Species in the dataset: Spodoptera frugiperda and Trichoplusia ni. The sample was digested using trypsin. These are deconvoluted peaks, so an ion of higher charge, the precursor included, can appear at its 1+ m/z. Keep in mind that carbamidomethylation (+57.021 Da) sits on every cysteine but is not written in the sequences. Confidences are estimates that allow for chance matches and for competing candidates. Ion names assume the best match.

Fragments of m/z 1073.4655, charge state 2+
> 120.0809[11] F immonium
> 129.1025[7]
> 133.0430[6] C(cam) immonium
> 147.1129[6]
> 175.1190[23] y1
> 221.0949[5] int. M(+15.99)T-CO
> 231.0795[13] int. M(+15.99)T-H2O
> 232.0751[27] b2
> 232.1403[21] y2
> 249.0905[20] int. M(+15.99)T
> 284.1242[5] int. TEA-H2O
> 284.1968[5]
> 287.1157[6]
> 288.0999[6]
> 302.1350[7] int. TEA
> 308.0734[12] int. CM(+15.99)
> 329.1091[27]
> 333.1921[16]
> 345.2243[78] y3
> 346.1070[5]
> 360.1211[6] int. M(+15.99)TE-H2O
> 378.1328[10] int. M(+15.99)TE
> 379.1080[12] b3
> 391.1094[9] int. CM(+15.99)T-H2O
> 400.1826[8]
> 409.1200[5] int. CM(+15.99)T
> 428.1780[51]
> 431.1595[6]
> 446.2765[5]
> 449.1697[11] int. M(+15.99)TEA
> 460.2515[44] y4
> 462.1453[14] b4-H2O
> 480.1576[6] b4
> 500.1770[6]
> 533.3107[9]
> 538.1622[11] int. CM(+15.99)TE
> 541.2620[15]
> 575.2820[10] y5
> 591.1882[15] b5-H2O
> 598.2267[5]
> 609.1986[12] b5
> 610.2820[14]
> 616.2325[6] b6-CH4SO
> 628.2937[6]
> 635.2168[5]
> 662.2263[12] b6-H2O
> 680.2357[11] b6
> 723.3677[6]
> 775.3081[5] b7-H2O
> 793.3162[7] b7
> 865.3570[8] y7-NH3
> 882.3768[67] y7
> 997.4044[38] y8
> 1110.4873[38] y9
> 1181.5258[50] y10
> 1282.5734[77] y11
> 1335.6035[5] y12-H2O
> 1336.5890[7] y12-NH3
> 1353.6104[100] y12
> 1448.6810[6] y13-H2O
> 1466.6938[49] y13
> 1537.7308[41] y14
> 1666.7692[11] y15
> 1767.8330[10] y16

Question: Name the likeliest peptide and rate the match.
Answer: ACM(+15.99)TEALATALDCFDDLGR
How sure: 0.99